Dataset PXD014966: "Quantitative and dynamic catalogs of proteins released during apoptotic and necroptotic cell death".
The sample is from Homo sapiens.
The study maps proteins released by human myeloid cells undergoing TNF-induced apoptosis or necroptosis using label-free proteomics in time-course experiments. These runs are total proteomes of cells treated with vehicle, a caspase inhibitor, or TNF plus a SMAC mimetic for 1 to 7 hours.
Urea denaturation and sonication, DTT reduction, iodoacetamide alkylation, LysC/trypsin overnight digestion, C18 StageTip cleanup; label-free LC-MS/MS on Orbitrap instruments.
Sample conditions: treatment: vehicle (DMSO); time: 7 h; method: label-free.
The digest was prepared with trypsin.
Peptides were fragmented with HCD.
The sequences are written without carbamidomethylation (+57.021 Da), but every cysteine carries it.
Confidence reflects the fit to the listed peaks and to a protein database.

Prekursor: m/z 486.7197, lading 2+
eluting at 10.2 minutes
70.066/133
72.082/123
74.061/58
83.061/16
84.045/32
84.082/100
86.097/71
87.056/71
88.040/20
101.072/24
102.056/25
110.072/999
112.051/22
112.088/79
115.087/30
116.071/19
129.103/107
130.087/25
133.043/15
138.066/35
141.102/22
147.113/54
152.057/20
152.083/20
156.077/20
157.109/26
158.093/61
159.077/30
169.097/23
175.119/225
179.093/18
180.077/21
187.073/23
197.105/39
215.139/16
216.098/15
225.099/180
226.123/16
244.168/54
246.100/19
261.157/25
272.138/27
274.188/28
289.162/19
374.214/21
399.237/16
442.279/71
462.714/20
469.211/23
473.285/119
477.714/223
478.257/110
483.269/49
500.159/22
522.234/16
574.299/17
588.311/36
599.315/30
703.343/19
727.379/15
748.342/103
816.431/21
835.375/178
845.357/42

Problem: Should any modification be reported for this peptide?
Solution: No, there is none to report.

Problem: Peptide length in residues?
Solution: 8 residues in total.

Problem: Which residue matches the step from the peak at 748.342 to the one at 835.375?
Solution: The step is 87.033; serine (S) has residue mass 87.032 and matches it.

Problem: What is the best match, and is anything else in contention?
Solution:
1. HSCDALNR: high

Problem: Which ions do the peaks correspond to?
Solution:
- 175.119: y1
- 289.162: y2
- 473.285: y4
- 588.311: y5
- 748.342: y6
- 835.375: y7
- 225.099: b2
- 500.159: b4
- 157.109: y1-H2O
- 158.093: y1-NH3
- 272.138: y2-NH3
- 197.105: a2
- 477.714: p-H2O++
- 159.077: internal-DA-CO
- 187.073: internal-DA
- 86.097: immonium L/I
- 87.056: immonium N
- 88.040: immonium D
- 110.072: immonium H
- 112.088: immonium R-NH3
- 133.043: immonium C(cam)

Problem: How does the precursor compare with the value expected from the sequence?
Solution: The m/z should be 486.7194 in theory, so the error is +0.5 ppm.

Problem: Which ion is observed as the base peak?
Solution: m/z 110.072 is immonium H: the immonium ion of histidine.

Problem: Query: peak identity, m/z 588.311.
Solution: The peak at m/z 588.311 is assigned to y5, which represents the last 5 residues (DALNR), charge 1+.

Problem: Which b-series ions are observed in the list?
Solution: b2 and b4.